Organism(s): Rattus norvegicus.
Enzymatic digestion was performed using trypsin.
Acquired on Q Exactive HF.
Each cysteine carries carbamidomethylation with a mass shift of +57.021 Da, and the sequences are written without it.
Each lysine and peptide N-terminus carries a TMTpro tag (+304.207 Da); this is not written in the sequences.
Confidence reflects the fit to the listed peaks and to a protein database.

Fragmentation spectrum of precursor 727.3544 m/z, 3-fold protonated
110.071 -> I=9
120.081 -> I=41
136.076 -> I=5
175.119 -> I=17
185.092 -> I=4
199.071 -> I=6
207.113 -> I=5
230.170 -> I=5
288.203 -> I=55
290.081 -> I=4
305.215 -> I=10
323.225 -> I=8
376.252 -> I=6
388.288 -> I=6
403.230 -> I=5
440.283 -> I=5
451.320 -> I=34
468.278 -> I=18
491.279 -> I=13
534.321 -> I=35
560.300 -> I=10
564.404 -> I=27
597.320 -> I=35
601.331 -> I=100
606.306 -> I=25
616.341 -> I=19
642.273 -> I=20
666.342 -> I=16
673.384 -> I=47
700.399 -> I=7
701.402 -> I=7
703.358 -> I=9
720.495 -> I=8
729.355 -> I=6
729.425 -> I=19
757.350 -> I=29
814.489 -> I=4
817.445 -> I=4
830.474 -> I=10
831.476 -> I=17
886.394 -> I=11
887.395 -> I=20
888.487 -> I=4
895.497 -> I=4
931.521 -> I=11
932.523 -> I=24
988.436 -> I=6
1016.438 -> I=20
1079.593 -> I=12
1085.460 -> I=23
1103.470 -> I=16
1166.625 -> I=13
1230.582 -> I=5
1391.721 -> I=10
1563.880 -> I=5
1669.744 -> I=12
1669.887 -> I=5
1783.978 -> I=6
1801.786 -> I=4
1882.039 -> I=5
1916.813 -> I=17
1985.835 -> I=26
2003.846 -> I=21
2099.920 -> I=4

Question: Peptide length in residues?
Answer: It contains 15 residues.

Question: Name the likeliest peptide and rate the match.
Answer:
1) YECEESFTTLNVDIR (99%)

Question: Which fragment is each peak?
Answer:
288.20 → y2
120.08 → immonium F
597.32 → b2
757.35 → b3
729.43 → y6
616.34 → y5
468.28 → b1
175.12 → y1
931.52 → y8
886.39 → b4
305.22 → intact tag
830.47 → y7
703.36 → y12-H2O 2+
729.36 → a3
440.28 → a1
136.08 → immonium Y
403.23 → y3

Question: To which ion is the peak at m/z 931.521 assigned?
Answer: The peak at m/z 931.521 is the ion y8, which here means the last 8 residues (TTLNVDIR), charge 1+.

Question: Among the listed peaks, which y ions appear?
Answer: y1, y2, y3, y5, y6, y7 and y8.